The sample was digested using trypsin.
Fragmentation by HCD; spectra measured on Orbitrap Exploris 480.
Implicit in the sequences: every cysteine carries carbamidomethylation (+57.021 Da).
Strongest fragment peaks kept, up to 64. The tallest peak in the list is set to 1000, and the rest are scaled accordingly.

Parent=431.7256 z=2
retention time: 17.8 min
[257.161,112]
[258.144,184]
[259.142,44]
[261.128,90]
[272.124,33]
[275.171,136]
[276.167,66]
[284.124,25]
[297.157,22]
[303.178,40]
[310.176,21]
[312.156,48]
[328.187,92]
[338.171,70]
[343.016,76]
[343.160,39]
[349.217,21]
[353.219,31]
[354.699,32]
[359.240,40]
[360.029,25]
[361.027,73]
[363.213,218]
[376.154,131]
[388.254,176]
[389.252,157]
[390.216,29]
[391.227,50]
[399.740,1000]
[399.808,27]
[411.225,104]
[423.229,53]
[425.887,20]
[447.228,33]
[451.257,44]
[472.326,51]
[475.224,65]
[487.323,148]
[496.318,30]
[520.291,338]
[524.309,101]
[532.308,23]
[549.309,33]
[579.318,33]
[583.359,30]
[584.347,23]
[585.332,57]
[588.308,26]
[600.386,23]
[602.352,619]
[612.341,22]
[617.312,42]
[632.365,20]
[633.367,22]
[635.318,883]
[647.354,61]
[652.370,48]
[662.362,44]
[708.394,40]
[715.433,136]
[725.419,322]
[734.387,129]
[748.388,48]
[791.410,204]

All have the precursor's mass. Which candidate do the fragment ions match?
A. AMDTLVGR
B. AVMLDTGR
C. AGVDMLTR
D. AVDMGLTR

Answer: C

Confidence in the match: 0.99
Peak labels: y2 at 276.167 | y3 at 389.252 | y4 at 520.291 | y5 at 635.318 | y6 at 734.387 | y7 at 791.410 | b4 at 343.160 | y2-NH3 at 259.142 | y5-H2O at 617.312 | int(GVD) at 272.124
Likely interfering peptide: M(+15.99)IDVLQK, charge 2, m/z 431.74; its peaks: b2 at 261.128 | y2 at 275.171 | b3 at 376.154 | y3 at 388.254 | b4 at 475.224 | y4 at 487.323 | b5 at 588.308 | y5 at 602.352 | y6 at 715.433